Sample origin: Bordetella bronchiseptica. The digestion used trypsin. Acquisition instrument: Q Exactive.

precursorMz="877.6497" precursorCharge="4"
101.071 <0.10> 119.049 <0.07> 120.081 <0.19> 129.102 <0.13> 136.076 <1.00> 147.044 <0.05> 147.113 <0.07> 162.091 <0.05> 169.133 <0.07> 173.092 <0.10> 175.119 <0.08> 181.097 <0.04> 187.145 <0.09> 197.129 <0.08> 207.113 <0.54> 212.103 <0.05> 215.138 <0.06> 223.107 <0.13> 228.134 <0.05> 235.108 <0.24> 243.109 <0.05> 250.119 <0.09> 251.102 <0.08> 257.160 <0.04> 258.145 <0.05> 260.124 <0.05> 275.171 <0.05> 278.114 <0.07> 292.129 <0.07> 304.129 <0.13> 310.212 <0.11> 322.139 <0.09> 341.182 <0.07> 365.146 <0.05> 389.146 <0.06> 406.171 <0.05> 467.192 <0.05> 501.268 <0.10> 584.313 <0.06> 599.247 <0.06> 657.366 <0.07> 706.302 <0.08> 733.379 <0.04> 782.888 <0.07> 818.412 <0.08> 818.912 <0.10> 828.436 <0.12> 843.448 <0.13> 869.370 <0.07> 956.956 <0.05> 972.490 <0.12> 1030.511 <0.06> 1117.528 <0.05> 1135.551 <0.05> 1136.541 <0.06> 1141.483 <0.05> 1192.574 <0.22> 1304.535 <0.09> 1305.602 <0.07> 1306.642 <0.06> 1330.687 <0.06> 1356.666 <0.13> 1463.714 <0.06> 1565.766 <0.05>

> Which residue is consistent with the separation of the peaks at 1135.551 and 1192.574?
The residue mass of glycine (G) is 57.021, which matches the gap of 57.023.

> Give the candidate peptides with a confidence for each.
SFSYNPDKDSYYQNYATGTLGYEWRPEQK 99%

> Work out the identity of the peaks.
  147.113 y1
  275.171 y2
  501.268 y4
  657.366 y5
  843.448 y6
  972.490 y7
  1135.551 y8
  1192.574 y9
  1463.714 y12
  782.888 y13^2
  818.412 y14^2
  956.956 y16^2
  235.108 b2
  322.139 b3
  599.247 b5
  1141.483 b10
  1304.535 b11
  129.102 y1-18
  257.160 y2-18
  258.145 y2-17
  1117.528 y8-18
  304.129 b3-18
  467.192 b4-18
  207.113 a2
  173.092 internal-AT
  187.145 internal-TL-28
  197.129 internal-TL-18
  212.103 internal-NP
  215.138 internal-TL
  223.107 internal-SY-28
  243.109 internal-QN
  250.119 internal-YN-28
  251.102 internal-SY
  260.124 internal-TGT
  278.114 internal-YN
  292.129 internal-YQ
  341.182 internal-PDK
  365.146 internal-SYN
  406.171 internal-YQN
  706.302 internal-PDKDSY
  101.071 immonium Q
  120.081 immonium F
  136.076 immonium Y
  818.912 y14^2 iso1

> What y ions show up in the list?
y1, y2, y4, y5, y6, y7, y8, y9, y12, y13, y14 and y16.

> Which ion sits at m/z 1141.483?
m/z 1141.483 is due to b10, that is, the first 10 residues (SFSYNPDKDS), charge 1+.

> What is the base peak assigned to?
Assignment for m/z 136.076: immonium Y, i.e. the immonium ion of tyrosine.

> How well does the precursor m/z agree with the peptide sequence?
m/z calculated: 877.6496. Resulting error: +0.2 ppm.